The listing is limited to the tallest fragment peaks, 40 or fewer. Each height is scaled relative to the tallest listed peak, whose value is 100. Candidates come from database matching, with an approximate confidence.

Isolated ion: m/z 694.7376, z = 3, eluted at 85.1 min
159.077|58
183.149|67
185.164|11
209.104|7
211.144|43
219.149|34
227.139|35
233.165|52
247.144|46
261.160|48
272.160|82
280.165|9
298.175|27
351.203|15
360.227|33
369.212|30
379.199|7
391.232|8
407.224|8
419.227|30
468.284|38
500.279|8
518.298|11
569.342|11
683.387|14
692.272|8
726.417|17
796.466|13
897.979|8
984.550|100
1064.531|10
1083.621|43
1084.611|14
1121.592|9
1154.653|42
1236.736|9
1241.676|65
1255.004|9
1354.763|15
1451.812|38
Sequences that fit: {"SALFVLPLSAVSTLNTHALK": 0.99}
Modifications: none; Cleavages seen: 14 of 19; Precursor neutral mass: 2081.191 Da; Order not fixed by the main ion series: S1-A2, S12-T13, H17-K20
Ions assigned: y4 = 468.284, y5 = 569.342, y6 = 683.387, y7 = 796.466, y9 = 984.550, y10 = 1083.621, y11 = 1154.653, y12 = 1241.676, y13 = 1354.763, y14 = 1451.812, y14²⁺ = 726.417, b2 = 159.077, b3 = 272.160, b4 = 419.227, b5 = 518.298, b5-H2O = 500.279, a4 = 391.232, int LP-CO = 183.149, int HA = 209.104, int LP = 211.144, int FV-CO = 219.149, int LF-CO = 233.165, int FV = 247.144, int LF = 261.160, int PLS-H2O = 280.165, int PLS = 298.175, int LFV = 360.227, int PLSA = 369.212, y10 13C = 1084.611

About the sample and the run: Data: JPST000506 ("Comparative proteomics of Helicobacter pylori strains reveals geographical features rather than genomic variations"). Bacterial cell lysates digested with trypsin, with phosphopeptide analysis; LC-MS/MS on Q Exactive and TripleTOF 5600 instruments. Experimental condition: organism: Helicobacter pylori. Digestion: trypsin.